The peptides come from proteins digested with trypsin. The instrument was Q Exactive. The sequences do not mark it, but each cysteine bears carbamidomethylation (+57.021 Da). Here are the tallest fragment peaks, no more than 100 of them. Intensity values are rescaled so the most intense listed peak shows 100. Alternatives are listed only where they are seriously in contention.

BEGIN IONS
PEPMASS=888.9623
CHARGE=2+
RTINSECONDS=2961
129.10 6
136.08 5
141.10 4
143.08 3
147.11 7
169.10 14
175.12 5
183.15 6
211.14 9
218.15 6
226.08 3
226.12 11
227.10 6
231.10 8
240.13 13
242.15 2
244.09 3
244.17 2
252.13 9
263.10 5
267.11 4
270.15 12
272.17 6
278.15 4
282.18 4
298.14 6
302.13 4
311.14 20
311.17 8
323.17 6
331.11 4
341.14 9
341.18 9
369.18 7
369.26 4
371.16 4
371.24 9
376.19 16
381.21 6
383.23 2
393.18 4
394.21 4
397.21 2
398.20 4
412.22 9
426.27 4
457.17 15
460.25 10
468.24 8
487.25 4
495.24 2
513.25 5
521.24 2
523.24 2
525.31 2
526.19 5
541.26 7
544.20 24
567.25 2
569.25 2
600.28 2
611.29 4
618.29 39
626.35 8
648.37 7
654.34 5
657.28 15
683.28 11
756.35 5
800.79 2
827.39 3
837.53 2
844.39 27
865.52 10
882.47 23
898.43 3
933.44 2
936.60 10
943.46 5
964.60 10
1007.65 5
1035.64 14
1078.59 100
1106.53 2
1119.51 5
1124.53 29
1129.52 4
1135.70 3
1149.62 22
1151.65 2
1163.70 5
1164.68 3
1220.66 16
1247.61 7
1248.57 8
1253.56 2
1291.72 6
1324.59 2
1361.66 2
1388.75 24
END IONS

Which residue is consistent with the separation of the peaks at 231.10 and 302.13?
The residue mass of alanine (A) is 71.04, which matches the gap of 71.03.

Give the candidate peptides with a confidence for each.
TEASPAAAPVPVAEDVPR, almost certain, 99%

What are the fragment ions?
1078.59 y10, 1388.75 y14, 882.47 y8, 1149.62 y11, 1220.66 y12, 240.13 PAA internal, 371.24 y3, 311.17 PAAA internal, 231.10 b2, 272.17 y2, 175.12 y1, 302.13 b3, 371.16 b4-H2O, 397.21 PVAE internal

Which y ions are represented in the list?
y1, y2, y3, y8, y10, y11, y12 and y14.

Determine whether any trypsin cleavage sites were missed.
None were missed.